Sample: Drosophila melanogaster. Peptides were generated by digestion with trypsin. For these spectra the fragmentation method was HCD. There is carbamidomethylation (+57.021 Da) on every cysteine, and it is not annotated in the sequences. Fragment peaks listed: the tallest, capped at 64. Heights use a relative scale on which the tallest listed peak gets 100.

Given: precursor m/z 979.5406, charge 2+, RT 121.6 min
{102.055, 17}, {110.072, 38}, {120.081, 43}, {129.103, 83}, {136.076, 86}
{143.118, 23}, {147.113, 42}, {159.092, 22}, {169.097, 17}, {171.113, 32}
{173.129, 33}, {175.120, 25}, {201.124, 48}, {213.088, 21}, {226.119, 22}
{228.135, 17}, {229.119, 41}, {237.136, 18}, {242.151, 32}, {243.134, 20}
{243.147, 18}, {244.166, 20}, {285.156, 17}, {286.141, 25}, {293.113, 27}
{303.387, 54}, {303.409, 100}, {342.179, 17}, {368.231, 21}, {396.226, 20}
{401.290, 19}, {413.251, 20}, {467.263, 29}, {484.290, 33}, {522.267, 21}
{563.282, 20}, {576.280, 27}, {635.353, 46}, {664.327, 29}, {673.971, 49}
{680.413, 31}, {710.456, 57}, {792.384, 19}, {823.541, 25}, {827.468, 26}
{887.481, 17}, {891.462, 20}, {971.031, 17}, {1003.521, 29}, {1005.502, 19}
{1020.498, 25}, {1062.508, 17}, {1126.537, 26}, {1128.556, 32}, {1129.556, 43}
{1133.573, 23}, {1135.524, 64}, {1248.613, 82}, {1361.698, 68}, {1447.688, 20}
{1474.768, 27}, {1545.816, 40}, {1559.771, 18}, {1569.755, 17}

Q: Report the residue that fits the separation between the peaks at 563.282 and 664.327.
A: Taking the difference yields 101.045, in agreement with threonine (T), residue mass 101.048.

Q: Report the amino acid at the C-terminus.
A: Lysine, written K.

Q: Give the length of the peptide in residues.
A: Number of residues: 20.

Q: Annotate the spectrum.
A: 147.113 y_1; 563.282 y_7; 664.327 y_8; 792.384 y_9; 891.462 y_10; 1020.498 y_11; 1135.524 y_12; 1248.613 y_13; 1361.698 y_14; 1474.768 y_15; 1545.816 y_16; 243.147 b_2; 413.251 b_4; 484.290 b_5; 710.456 b_7; 823.541 b_8; 129.103 y_1-H2O; 226.119 b_2-NH3; 396.226 b_4-NH3; 467.263 b_5-NH3; 971.031 prec-NH3 2+; 242.151 GIA internal; 285.156 NGI internal; 102.055 imm E

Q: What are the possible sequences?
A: KNGIALLIDEVQTGGGSTGK
Estimated probability: 99%

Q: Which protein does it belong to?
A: (S)-3-amino-2-methylpropionate transaminase (Gabat, Q8MYV0), residues 305 to 324; the same sequence is also encoded elsewhere (other genes: 1).

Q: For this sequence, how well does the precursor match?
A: The calculated value is m/z 979.5313, and the resulting error is +9.5 ppm.

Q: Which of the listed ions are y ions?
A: y1, y7, y8, y9, y10, y11, y12, y13, y14, y15 and y16.

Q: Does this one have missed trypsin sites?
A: Total missed: 1 (after K1).